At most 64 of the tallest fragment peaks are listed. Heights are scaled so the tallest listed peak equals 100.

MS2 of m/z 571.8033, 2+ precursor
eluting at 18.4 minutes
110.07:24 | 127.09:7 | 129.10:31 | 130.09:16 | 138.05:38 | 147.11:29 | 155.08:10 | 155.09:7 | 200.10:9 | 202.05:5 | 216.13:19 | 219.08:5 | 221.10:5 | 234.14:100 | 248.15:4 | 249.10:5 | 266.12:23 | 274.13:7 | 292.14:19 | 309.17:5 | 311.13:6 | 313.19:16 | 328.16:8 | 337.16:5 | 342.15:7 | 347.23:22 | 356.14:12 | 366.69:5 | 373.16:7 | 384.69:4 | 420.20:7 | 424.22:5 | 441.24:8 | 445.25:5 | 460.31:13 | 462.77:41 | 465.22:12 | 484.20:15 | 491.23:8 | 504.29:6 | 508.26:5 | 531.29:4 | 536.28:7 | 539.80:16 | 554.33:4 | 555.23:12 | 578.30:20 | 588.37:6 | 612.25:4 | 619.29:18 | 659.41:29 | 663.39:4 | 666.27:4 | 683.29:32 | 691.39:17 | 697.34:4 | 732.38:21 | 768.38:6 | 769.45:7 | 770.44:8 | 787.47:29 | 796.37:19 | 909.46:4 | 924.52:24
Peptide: AM(ox)HQAQLISK
Probability: 0.99
Elemental formula: C48H83N15O15S; Calculated monoisotopic mass: 1141.5914 Da; Mass error: +0.6 ppm; Explained intensity: 80%; Bond coverage: 9 of 9; Organism: Homo sapiens; Precursor neutral mass: 1141.592 Da
Labelled peaks: H immonium 110.07 | y1-H2O 129.10 | y1-NH3 130.09 | y1 147.11 | b2-CH4SO 155.08 | QA internal 200.10 | y2-H2O 216.13 | b2 219.08 | y2 234.14 | HQ internal 266.12 | b3-CH4SO 292.14 | AQL internal 313.19 | QAQ internal 328.16 | HQA internal 337.16 | b6++ 342.15 | y3 347.23 | b3 356.14 | b4-CH4SO 420.20 | QAQL internal 441.24 | y4 460.31 | y8++ 462.77 | HQAQ internal 465.22 | b4 484.20 | b5-CH4SO 491.23 | y9-CH4SO++ 504.29 | y9++ 536.28 | precursor-CH4SO++ 539.80 | b5 555.23 | y5 588.37 | b6-CH4SO 619.29 | y6 659.41 | b6-NH3 666.27 | b6 683.29 | b7-CH4SO 732.38 | a7 768.38 | y7-H2O 769.45 | y7-NH3 770.44 | y7 787.47 | b7 796.37 | b8 909.46 | y8 924.52

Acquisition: Taxonomy: Homo sapiens. Experimental condition: clinical group: histologically normal; time: adult; material: B cells; extract: basic reversed-phase peptide fractionation; method: basic reversed-phase fractionation, LTQ Orbitrap Elite; fraction: 05. The fragments were produced by HCD.